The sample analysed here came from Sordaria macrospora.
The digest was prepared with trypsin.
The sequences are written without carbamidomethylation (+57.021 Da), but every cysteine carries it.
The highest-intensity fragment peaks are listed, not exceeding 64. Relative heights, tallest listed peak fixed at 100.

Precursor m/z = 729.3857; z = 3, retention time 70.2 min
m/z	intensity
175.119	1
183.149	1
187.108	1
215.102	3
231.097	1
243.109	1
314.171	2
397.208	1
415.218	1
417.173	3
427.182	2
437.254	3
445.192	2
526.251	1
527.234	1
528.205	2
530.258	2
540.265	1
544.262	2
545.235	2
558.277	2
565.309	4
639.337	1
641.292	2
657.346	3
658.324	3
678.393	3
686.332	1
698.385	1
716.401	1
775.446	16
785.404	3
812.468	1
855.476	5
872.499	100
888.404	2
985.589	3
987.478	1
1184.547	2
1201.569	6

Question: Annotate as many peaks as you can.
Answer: y1 at 175.119, y4 at 565.309, y5 at 678.393, y6 at 775.446, y7 at 872.499, y8 at 985.589, b2 at 215.102, b3 at 314.171, b4 at 415.218, b5 at 544.262, b6 at 657.346, b7 at 785.404, b11 at 1201.569, y7-NH3 at 855.476, b4-H2O at 397.208, b5-H2O at 526.251, b6-H2O at 639.337, b11-NH3 at 1184.547, a2 at 187.108, internal TE at 231.097, internal NQ at 243.109, internal QSSN at 417.173, internal DVTE at 445.192, internal PPLYVQ at 698.385

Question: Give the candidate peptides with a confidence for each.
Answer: VDVTELQSSNQIPPLYVQR
How sure: 0.99
Close rivals: n/a

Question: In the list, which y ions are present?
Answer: y1, y4, y5, y6, y7 and y8.

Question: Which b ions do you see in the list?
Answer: b2, b3, b4, b5, b6, b7 and b11.